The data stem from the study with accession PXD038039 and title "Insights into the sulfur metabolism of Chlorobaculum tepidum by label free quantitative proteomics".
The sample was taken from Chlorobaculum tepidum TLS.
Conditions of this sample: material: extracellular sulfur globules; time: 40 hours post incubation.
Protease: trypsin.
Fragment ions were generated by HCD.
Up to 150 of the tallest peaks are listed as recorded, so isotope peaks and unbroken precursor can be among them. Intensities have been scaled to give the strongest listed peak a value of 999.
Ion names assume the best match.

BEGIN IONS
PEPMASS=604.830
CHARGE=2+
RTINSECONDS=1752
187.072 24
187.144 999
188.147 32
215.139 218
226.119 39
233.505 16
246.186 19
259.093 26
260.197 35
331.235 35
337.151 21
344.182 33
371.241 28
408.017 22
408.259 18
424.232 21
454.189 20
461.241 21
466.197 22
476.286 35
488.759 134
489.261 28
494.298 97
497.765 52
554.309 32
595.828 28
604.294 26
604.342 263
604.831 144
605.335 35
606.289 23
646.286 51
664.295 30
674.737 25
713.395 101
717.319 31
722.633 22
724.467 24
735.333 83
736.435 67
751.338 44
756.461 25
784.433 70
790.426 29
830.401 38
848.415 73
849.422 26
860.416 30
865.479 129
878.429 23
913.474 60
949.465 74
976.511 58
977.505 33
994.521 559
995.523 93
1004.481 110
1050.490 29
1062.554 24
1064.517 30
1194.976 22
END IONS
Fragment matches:
m/z 260.20: y2 +IK
m/z 331.24: y3 +A
m/z 494.30: y4 +Y
m/z 736.44: y6 +NK
m/z 865.48: y7 +E
m/z 994.52: y8 +E
m/z 497.77: y8²⁺
m/z 554.31: y9²⁺ +I
m/z 215.14: b2 +TI
m/z 344.18: b3 +E
m/z 878.43: b7
m/z 949.47: b8 +A
m/z 1062.55: b9 +I
m/z 476.29: y4-H2O
m/z 976.51: y8-H2O
m/z 488.76: y8-H2O²⁺
m/z 860.42: b7-H2O
m/z 187.14: a2
m/z 595.83: prec-H2O²⁺
m/z 604.83: prec²⁺
m/z 259.09: internal-EE
m/z 188.15: a2 M+1
m/z 489.26: y8-H2O²⁺ M+1
m/z 605.34: prec²⁺ M+1
m/z 995.52: y8 M+1
Match: TIEENKYAIK (confidence 99%)
Elemental formula: C54H89N13O18
Monoisotopic mass: 1207.6449 Da
Intensity explained: 66%
Cleavages seen: 8 of 9
Organism: Chlorobaculum tepidum
Measured neutral mass: 1207.645 Da
Order not shown by the fragments: N5-K6